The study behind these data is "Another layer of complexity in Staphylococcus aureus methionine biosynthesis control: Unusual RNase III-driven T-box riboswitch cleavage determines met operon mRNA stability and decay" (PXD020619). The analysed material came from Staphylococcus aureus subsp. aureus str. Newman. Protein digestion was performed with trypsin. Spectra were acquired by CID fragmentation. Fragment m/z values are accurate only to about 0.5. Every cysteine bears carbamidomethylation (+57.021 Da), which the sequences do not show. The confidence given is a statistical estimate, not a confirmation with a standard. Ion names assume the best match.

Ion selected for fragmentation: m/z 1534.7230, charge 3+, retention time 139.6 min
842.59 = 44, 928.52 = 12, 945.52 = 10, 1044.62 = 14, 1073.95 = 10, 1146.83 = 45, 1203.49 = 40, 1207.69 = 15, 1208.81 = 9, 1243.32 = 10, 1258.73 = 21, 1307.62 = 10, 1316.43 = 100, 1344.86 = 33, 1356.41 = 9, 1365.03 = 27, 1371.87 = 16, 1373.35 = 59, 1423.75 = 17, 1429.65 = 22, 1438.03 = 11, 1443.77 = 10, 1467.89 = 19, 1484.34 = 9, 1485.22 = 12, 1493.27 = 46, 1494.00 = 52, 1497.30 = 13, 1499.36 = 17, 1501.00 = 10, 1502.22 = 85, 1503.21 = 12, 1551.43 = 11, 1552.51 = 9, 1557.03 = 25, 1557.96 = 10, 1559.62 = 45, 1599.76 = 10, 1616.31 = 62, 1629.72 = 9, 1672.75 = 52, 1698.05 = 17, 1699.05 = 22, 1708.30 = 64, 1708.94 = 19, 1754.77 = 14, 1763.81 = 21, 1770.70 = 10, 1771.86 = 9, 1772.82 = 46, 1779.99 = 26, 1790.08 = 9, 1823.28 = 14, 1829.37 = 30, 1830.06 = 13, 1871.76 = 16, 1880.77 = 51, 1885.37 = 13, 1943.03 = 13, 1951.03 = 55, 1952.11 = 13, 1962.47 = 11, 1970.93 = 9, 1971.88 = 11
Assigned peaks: y7 842.59, y9 +SD 1044.62, y10 +Y 1207.69, y11 +H 1344.86, y12 +V 1443.77, y13 +I 1557.03, y17 1943.03, y26²⁺ 1502.22, y27²⁺ +D 1559.62, y28²⁺ +L 1616.31, y29²⁺ +L 1672.75, y30²⁺ +A 1708.30, y31²⁺ +E 1772.82, y32²⁺ +I 1829.37, y34²⁺ +NE 1951.03, b8 945.52, b11 +IEA 1258.73, b12 +L 1371.87, b14 +LD 1599.76, b17 +QEN 1970.93, b31²⁺ 1779.99, b33²⁺ +SD 1880.77, b34²⁺ +Y 1962.47, y24-H2O²⁺ 1365.03, b8-NH3 928.52, b13-NH3 1467.89, y10 iso1 1208.81, y13 iso1 1557.96, b17 iso1 1971.88
Proposed sequence: LSDEQENEIEALLDQENPELPRPVGN[Deamidated]DIVHYSDYFEGAQK
Posterior probability: 0.55
Alternatives: LSDEQENEIEALLDQEN[Deamidated]PELPRPVGNDIVHYSDYFEGAQK 0.20; LSDEQENEIEALLDQ[Deamidated]ENPELPRPVGNDIVHYSDYFEGAQK 0.15
The site of the modification is ambiguous.
Protein match: Phosphoglucosamine mutase (glmM, A6QJ02)
Protein positions: 121-160
Protein's organism: Staphylococcus aureus
Precursor neutral mass: 4601.147 Da